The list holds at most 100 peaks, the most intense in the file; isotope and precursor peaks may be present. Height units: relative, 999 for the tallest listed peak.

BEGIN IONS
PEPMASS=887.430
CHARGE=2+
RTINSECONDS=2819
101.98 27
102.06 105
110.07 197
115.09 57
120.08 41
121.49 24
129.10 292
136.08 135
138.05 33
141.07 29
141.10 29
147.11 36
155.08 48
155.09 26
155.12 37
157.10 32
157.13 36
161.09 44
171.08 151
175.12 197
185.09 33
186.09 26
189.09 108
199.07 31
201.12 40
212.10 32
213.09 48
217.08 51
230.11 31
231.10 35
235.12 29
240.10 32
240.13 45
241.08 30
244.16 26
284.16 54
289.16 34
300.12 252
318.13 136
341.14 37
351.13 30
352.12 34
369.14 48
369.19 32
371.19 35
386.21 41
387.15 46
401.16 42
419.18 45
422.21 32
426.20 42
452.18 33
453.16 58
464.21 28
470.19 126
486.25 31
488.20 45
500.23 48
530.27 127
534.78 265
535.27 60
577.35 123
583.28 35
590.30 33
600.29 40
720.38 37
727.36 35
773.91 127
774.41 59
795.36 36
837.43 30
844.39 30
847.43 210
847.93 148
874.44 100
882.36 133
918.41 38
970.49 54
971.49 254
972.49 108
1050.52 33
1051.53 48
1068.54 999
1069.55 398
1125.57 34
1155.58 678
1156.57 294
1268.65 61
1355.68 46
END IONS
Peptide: TSETSISPPGSSIGSPNR 90%
Monoisotopic mass: 1772.8541 Da; Share of listed intensity explained: 63%; Backbone bonds with an ion: 12 of 17; From protein: Actin-binding LIM protein 3 (ABLIM3, O94929); Location: 276-293; Residues whose order the peaks leave open: T1-S2, G10-I13, G14-S15
Peak assignments:
imm E	102.06
int PG	155.08
int SP-28	157.10
a2	161.09
b2-18	171.08
y1	175.12
int SP	185.09
b2	189.09
int SE-18	199.07
int SI	201.12
int PN	212.10
int ET-18	213.09
int SE	217.08
int ET	231.10
y2	289.16
b3-18	300.12
b3	318.13
y3-17	369.19
y3	386.21
b4-18	401.16
b4	419.18
int PPGSS	426.20
y10(2+)	486.25
b5-18	488.20
y5	530.27
y11(2+)	534.78
y11(2+) isotope	535.27
y9	874.44
y10	971.49
y10 isotope	972.49
y11-18	1050.52
y11-17	1051.53
y11	1068.54
y11 isotope	1069.55
y12	1155.58
y12 isotope	1156.57
y13	1268.65
y14	1355.68

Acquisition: The specimen is from Homo sapiens. Sample conditions: material: primary fibroblasts; treatment: untreated control; extract: nuclear protein fraction; method: LC-MS/MS Q Exactive, data-dependent, label-free. Proteins were subjected to digestion with trypsin. Fragmentation method: HCD.